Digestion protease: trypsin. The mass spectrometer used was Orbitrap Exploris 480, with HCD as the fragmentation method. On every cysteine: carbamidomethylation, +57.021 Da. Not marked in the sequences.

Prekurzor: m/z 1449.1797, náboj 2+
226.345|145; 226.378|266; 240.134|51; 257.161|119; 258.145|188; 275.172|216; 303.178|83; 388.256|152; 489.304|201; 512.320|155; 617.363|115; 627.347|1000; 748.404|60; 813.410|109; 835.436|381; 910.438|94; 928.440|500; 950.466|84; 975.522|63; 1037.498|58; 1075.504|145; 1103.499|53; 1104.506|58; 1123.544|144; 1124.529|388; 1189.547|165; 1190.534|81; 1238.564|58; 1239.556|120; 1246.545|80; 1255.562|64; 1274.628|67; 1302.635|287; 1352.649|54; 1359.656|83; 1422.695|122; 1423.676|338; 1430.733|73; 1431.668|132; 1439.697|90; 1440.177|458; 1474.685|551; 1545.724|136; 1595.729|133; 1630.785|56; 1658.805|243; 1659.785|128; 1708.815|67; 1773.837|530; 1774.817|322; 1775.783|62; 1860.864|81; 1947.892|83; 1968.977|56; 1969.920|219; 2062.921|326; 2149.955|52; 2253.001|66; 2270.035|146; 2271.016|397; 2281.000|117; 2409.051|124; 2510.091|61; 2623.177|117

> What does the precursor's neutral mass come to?
The m/z less the proton mass (1.00728), all multiplied by 2, is 2896.345 Da.

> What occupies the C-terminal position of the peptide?
That is lysine (K).

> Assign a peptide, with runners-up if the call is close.
RLLEDGEDFNLGDALDSSN(deam)SMQTIQK
ID confidence: 99%
Alternative assignments: none

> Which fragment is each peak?
mz,ion
257.161,y(2)-18
258.145,y(2)-17
275.172,y(2)
388.256,y(3)
489.304,y(4)
512.320,b(4)
617.363,y(5)
627.347,b(5)
748.404,y(6)
813.410,b(7)
835.436,y(7)
928.440,b(8)
950.466,y(8)
1037.498,y(9)
1075.504,b(9)
1124.529,y(10)
1189.547,b(10)
1239.556,y(11)
1246.545,b(23)-18^2
1255.562,b(23)^2
1302.635,b(11)
1352.649,y(12)
1359.656,b(12)
1423.676,y(13)
1440.177,prec-18^2
1474.685,b(13)
1545.724,b(14)
1595.729,y(15)
1658.805,b(15)
1708.815,y(16)
1773.837,b(16)
1860.864,b(17)
1947.892,b(18)
1969.920,y(18)
2062.921,b(19)
2149.955,b(20)
2253.001,y(21)-18
2271.016,y(21)
2281.000,b(21)
2409.051,b(22)
2510.091,b(23)
2623.177,b(24)

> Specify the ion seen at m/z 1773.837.
It is b(16) at m/z 1773.837: the first 16 residues (RLLEDGEDFNLGDALD), charge 1+.

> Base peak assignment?
m/z 627.347, ion b(5), the first 5 residues (RLLED), charge 1+.